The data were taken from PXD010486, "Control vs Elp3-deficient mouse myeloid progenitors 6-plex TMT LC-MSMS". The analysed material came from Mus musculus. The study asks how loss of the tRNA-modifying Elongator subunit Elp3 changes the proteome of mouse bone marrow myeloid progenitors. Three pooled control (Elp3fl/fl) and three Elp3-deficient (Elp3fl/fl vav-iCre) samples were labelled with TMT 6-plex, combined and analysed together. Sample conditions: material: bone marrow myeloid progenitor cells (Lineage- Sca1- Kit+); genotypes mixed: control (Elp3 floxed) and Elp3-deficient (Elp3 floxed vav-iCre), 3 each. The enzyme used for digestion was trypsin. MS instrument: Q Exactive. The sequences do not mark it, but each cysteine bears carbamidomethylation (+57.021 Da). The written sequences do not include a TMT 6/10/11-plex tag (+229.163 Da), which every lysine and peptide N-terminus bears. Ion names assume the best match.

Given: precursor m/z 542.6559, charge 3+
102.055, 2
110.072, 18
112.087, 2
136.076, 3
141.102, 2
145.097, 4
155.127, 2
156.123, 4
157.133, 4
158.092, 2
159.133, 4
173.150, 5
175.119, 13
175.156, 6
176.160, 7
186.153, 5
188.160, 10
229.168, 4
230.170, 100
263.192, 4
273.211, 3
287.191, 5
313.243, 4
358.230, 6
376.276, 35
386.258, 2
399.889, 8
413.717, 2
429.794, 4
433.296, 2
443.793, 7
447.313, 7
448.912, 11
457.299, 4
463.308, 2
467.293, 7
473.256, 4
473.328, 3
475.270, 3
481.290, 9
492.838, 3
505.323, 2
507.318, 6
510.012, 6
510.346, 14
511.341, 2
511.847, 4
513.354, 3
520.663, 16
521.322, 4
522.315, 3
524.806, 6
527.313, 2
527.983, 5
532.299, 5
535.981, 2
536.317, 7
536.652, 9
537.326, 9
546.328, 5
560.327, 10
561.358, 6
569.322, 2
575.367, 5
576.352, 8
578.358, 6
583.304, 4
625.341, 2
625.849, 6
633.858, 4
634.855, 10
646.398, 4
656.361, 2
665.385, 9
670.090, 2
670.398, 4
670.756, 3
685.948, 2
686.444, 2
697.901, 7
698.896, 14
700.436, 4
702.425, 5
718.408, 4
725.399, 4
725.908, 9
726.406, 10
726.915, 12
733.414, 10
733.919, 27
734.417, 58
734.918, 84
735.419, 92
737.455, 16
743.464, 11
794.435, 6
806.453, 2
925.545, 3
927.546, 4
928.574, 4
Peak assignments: 376.28 = y1, 507.32 = y2, 578.36 = y3, 665.39 = y4, 794.44 = y5, 576.35 = y6++, 670.40 = y8++, 287.19 = b1, 475.27 = b3, 481.29 = b5++, 524.81 = b6++, 560.33 = b7++, 625.85 = b8++, 536.65 = prec-H2O+++, 102.06 = immonium E, 230.17 = intact tag
Possible identities:
* GTSKESAMK [90%]
Mods: only the fixed ones
Calculated mass: 1624.9427 Da
Precursor error: +2.0 ppm
Taxon: Mus musculus
Neutral mass: 1624.946 Da
Stretches of unproven order: T2-S3